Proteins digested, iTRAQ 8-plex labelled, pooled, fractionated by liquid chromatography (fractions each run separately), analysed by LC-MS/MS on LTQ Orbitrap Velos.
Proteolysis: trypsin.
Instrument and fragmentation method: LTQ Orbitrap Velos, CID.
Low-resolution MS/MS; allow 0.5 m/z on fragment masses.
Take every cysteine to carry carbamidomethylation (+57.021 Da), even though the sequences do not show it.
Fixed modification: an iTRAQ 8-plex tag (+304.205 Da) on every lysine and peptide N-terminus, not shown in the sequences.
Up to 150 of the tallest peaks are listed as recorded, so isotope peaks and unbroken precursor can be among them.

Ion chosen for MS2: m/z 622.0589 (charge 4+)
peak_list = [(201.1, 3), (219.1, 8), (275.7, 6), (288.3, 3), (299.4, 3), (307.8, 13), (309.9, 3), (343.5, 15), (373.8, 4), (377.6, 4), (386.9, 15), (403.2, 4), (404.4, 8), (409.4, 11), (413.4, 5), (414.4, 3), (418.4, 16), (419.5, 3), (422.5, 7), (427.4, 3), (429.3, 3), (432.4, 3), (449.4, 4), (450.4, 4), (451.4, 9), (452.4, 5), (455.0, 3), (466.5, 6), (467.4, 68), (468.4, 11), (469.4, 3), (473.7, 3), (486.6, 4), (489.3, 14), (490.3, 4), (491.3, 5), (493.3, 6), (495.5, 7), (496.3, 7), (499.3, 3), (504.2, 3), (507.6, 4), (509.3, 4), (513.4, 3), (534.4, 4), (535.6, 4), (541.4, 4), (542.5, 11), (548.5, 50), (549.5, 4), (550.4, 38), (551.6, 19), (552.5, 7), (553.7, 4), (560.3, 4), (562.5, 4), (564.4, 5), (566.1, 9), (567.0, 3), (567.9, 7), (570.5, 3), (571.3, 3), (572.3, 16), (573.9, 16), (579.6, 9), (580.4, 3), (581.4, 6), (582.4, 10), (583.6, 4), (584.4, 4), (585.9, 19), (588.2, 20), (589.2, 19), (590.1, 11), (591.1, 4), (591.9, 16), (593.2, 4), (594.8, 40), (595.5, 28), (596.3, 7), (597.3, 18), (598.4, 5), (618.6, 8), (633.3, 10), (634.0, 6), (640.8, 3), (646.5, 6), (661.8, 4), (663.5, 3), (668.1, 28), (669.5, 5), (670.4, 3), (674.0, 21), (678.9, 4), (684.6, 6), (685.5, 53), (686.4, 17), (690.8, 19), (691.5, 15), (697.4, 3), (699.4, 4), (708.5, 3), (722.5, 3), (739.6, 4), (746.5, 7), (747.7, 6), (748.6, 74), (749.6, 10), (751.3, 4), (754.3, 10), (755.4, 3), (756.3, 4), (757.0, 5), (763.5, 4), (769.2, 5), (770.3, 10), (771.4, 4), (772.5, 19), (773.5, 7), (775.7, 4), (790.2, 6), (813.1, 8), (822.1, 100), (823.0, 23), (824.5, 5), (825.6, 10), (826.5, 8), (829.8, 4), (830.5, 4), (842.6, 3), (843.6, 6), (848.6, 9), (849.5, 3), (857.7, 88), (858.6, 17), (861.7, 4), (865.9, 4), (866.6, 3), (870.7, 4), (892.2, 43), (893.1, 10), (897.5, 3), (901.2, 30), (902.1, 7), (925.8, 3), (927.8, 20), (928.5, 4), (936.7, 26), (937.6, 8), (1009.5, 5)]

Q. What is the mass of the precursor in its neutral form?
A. It is 2484.206 Da, since (m/z − 1.00728) × 4 gives that value.

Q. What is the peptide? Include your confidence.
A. {"LAEQAERYDDM(ox)ASAM(diox)K": "probable, 90%"}

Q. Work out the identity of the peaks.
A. 451.4 [y1+]; 307.8 [y2++]; 685.5 [y3+]; 343.5 [y3++]; 772.5 [y4+]; 386.9 [y4++]; 770.3 [y10++]; 418.4 [b1+]; 489.3 [b2+]; 746.5 [b4+]; 633.3 [b8++]; 690.8 [b9++]; 748.6 [b10++]; 822.1 [b11++]; 857.7 [b12++]; 901.2 [b13++]; 936.7 [b14++]; 597.3 [y2-NH3+]; 754.3 [y4-H2O+]; 813.1 [b11-H2O++]; 848.6 [b12-H2O++]; 892.2 [b13-H2O++]; 419.5 [b1+ iso1]; 490.3 [b2+ iso1]; 598.4 [y2-NH3+ iso1]; 686.4 [y3+ iso1]; 773.5 [y4+ iso1]